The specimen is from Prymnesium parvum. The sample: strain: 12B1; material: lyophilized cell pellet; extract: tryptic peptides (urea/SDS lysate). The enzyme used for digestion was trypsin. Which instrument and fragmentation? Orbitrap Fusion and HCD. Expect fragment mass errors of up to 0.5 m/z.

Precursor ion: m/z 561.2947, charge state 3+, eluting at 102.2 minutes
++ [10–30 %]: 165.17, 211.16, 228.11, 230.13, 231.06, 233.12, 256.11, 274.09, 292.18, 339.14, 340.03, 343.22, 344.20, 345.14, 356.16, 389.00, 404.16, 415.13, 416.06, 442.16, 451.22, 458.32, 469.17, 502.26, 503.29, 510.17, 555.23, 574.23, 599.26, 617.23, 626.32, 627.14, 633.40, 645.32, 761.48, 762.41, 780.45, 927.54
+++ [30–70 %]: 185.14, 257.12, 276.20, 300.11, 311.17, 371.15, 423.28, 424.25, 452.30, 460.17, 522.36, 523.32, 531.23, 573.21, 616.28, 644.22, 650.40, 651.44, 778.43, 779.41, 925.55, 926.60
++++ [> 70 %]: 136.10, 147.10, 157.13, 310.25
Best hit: LADDSAALFQQVIYK
Estimated confidence: 99%
Modified residues: none | Theoretical neutral mass: 1680.8723 Da | Precursor error: -5.9 ppm | Bond coverage: 13 of 14 | Observed mass: 1680.862 Da
Ion assignments: 136.10 [immonium Y]; 147.10 [y1]; 157.13 [a2]; 185.14 [b2]; 292.18 [y2-H2O]; 300.11 [b3]; 310.25 [y2]; 415.13 [b4]; 423.28 [y3]; 502.26 [b5]; 522.36 [y4]; 555.23 [b6-H2O or y9++]; 573.21 [b6]; 626.32 [b7-H2O]; 633.40 [y5-NH3]; 644.22 [b7]; 650.40 [y5]; 778.43 [y6]; 925.55 [y7]